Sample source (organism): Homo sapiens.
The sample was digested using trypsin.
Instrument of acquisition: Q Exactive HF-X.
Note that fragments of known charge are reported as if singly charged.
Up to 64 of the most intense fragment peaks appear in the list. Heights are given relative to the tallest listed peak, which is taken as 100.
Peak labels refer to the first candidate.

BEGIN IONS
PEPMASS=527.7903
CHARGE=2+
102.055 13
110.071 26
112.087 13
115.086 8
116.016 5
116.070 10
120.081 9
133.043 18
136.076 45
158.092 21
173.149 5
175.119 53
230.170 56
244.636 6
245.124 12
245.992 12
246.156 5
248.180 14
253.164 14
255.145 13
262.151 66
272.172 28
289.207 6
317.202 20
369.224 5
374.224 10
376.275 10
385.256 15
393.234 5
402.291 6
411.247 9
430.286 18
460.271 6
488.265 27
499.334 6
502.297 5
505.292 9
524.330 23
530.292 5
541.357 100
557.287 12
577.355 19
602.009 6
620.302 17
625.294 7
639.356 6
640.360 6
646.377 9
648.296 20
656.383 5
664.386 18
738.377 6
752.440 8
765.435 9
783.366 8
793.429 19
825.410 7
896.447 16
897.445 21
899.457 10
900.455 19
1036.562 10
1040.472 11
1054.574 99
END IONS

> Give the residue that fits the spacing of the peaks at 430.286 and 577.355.
A gap of 147.069 fits phenylalanine (F), residue mass 147.068.

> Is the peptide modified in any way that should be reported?
Yep: a TMT 6/10/11-plex tag on the N-terminus.

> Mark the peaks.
{"102.055": "E immonium", "112.087": "R-NH3 immonium", "120.081": "F immonium", "158.092": "y1-NH3", "175.119": "y1", "230.170": "intact tag", "245.124": "y2-NH3", "262.151": "y2", "289.207": "a1", "317.202": "b1", "402.291": "a2", "430.286": "b2", "577.355": "b3", "625.294": "y5", "646.377": "b4-H2O", "664.386": "b4", "738.377": "y6", "765.435": "a5", "793.429": "b5", "1054.574": "precursor"}

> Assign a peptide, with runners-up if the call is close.
1. [TMT6plex]-SIFSESR - 0.98